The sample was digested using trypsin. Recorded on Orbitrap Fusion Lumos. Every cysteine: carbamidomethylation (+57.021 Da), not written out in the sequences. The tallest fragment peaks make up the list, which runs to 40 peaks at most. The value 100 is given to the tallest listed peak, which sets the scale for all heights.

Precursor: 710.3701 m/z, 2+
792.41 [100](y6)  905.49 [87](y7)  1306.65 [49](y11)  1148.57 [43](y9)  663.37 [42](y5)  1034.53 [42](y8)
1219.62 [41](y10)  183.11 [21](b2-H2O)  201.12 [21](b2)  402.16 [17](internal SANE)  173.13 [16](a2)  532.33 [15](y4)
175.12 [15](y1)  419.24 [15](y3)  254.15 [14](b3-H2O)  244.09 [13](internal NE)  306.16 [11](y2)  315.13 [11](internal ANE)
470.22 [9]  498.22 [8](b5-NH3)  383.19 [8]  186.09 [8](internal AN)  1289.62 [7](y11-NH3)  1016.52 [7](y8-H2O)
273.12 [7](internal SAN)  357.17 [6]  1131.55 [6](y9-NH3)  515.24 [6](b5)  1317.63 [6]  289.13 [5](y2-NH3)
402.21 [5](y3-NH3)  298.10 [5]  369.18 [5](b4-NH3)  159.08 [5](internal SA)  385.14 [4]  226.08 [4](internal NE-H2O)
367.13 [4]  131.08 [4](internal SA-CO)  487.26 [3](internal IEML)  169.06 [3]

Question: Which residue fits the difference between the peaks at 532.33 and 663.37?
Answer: Between the peaks lies a gap of 131.04, matching methionine (M), for which the residue mass is 131.04.

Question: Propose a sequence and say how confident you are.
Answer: ISANEIEMLLMR, very strong, 99%

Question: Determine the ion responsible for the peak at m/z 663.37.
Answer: The ion y5 gives the peak at m/z 663.37; it corresponds to the last 5 residues (MLLMR), charge 1+.

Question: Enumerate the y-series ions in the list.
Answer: y1, y2, y3, y4, y5, y6, y7, y8, y9, y10 and y11.

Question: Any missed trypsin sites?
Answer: Missed cleavages: none.